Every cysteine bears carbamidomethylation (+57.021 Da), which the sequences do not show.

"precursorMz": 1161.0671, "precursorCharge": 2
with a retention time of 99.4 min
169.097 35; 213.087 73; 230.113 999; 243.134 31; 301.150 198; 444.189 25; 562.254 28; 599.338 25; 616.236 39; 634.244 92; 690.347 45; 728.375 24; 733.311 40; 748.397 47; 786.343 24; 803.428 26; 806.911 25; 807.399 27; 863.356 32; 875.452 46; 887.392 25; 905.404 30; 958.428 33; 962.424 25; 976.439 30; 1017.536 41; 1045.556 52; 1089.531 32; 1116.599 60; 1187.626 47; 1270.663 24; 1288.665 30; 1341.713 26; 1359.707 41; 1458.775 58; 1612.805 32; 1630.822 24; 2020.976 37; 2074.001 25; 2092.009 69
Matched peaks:
| m/z | ion |
|---|---|
| 230.113 | y(2) |
| 301.150 | y(3) |
| 213.087 | y(2)-17 |
| 2092.009 | b(21) |
| 1116.599 | b(10) |
| 1458.775 | b(14) |
| 1045.556 | b(9) |
| 1187.626 | b(11) |
| 875.452 | b(7) |
| 1359.707 | b(13) |
| 2020.976 | b(20) |
| 169.097 | AP internal |
| 863.356 | y(9) |
| 1612.805 | b(16)-18 |
| 243.134 | b(2) |
| 1288.665 | b(12) |
| 562.254 | y(6) |
| 807.399 | b(16)-17^2 |
| 1341.713 | b(13)-18 |
| 599.338 | b(5) |
| 2074.001 | b(21)-18 |
| 806.911 | b(16)-18^2 |
| 962.424 | y(10) |
| 1630.822 | b(16) |
| 728.375 | b(6) |
| 1270.663 | b(12)-18 |
Putative peptide: EILKDEFGLAATAVGDEGGFAPN (0.99)
Modifications: none
Calculated monoisotopic mass: 2320.1223 Da
Matched intensity: 80%
Bond coverage: 14 of 22
Protein match: phosphopyruvate hydratase (GL50803_0011118, E2RTS6)
Residues: 206-228
Neutral mass: 2320.120 Da

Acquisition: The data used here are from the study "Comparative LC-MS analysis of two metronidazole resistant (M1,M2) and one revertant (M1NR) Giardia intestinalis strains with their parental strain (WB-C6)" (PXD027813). Organism(s): Giardia lamblia ATCC 50803. Experimental condition: material: trophozoite cells; medium: TYI-S-33; strain: WB-C6; genotype: parental, metronidazole sensitive. The digestion used trypsin. Spectra were acquired by HCD fragmentation; the instrument was Q Exactive Plus.